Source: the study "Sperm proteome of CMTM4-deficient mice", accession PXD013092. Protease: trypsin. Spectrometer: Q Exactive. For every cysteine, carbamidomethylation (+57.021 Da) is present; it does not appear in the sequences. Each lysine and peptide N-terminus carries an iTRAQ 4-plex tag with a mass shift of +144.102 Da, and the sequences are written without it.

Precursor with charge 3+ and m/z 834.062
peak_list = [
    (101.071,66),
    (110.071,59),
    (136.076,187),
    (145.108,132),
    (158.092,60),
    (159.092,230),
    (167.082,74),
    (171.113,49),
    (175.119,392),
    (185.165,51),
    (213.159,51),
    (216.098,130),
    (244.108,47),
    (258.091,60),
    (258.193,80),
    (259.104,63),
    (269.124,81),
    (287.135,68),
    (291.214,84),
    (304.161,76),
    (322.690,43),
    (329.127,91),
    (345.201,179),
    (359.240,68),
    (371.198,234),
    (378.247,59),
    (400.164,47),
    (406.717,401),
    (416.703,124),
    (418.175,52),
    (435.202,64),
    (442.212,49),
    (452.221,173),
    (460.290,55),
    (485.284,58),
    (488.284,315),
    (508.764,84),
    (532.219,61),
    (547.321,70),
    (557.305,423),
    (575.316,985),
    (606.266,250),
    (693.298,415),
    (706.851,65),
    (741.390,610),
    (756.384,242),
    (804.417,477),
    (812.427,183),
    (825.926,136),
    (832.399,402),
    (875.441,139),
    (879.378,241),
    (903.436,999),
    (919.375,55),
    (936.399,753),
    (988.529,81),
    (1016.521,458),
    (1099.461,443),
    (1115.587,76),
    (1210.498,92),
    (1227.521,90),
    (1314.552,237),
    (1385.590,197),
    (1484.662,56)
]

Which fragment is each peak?
Q immonium 101.071; Y immonium 136.076; cleaved tag 145.108; y1-NH3 158.092; W immonium 159.092; internal VA 171.113; y1 175.119; internal LV-CO 185.165; internal LV 213.159; internal SQ 216.098; internal GW 244.108; internal PC 258.091; b1 258.193; internal SGN 259.104; y2-NH3 287.135; y2 304.161; internal PCA 329.127; b2 359.240; y3-NH3 418.175; y3 435.202; internal PCAL 442.212; a3 460.290; b3 488.284; y4-NH3 532.219; a4 547.321; b4-H2O 557.305; b4 575.316; y5 606.266; y6 693.298; b6 832.399; a7 875.441; y7 879.378; b7 903.436; y8-NH3 919.375; y8 936.399; a8 988.529; b8 1016.521; y9 1099.461; b9 1115.587; y10-NH3 1210.498; y10 1227.521; y11 1314.552; y12 1385.590; y13 1484.662

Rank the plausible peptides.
{"LTESPCALVASQYGWSGNMER": 0.99}

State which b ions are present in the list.
b1, b2, b3, b4, b6, b7, b8 and b9.